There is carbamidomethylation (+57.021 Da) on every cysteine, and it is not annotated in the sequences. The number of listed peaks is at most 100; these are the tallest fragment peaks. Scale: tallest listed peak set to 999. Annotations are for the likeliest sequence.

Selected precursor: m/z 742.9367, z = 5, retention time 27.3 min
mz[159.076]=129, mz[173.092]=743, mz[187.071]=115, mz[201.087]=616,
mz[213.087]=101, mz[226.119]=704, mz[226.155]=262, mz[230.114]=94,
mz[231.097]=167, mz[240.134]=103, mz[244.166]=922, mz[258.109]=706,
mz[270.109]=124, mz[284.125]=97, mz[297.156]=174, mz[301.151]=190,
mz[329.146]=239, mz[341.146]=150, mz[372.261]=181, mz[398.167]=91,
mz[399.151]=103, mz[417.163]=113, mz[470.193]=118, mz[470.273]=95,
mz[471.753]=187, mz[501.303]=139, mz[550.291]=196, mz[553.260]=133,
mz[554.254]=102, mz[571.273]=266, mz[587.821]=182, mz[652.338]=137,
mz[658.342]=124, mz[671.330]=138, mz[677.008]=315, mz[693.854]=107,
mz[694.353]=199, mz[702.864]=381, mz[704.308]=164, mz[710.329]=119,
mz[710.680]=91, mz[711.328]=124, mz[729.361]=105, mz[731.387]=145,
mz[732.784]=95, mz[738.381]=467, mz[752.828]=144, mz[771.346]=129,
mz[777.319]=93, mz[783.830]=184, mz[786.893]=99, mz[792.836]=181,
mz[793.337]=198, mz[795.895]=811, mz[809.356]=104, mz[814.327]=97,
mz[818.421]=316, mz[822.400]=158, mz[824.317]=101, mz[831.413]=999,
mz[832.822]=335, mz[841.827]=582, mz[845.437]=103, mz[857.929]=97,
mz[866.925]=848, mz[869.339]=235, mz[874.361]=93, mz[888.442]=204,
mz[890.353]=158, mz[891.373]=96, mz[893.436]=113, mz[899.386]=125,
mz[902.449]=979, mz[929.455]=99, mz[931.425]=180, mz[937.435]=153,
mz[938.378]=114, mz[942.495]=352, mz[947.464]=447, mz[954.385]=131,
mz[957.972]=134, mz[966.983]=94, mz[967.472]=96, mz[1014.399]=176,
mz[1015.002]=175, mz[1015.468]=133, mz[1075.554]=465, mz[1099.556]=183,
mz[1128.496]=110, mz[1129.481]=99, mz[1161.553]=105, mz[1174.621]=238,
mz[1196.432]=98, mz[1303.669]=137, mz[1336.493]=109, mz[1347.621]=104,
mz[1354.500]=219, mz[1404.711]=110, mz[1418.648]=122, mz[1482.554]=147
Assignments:
m/z 831.413: y15^2+
m/z 902.449: y17^2+
m/z 244.166: y2
m/z 866.925: y16^2+
m/z 795.895: y14^2+
m/z 173.092: a2
m/z 258.109: b3
m/z 226.119: int. PQ
m/z 201.087: b2
m/z 841.827: b16^2+
m/z 738.381: y13^2+
m/z 1075.554: y9
m/z 947.464: y8
m/z 702.864: y12^2+
m/z 832.822: b16-H2O^2+
m/z 818.421: y7
m/z 677.008: y19^3+
m/z 571.273: int. PKESE
m/z 226.155: y2-H2O
m/z 329.146: b4
m/z 1174.621: y10
m/z 694.353: y12-NH3^2+
m/z 793.337: b16-H3PO4^2+ M+1
m/z 301.151: a4
m/z 587.821: y10^2+
m/z 792.836: b16-H3PO4^2+
m/z 372.261: y3
m/z 1014.399: b11-H3PO4
m/z 1015.002: y19^2+
m/z 297.156: int. PQA
m/z 231.097: int. TE
m/z 890.353: b17^2+
m/z 822.400: y15-H2O^2+
m/z 731.387: y6
m/z 501.303: y4
m/z 652.338: y11^2+
m/z 1303.669: y11
m/z 957.972: y18-NH3^2+
m/z 954.385: b18^2+
m/z 159.076: int. GT
m/z 187.071: int. EG
m/z 893.436: y17-H2O^2+
m/z 417.163: int. GTEE
m/z 1404.711: y12
m/z 693.854: y12-H2O^2+
m/z 554.254: int. PQAAAD
m/z 213.087: int. TE-H2O
m/z 929.455: y8-H2O
m/z 786.893: y14-H2O^2+
m/z 857.929: y16-H2O^2+
m/z 230.114: a3
m/z 777.319: b15^2+
Top candidate: AEGAGTEEEGT(ph)PKESEPQAAADATEVKESTEEKPK (fair); or AEGAGT(ph)EEEGTPKESEPQAAADATEVKESTEEKPK (speculative); or AEGAGTEEEGTPKES(ph)EPQAAADATEVKESTEEKPK (speculative)
Organism: Mus musculus

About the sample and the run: The sample was obtained from Mus musculus. Digestion: trypsin. Peptides were fragmented with HCD and the spectra were recorded on Orbitrap Fusion Lumos.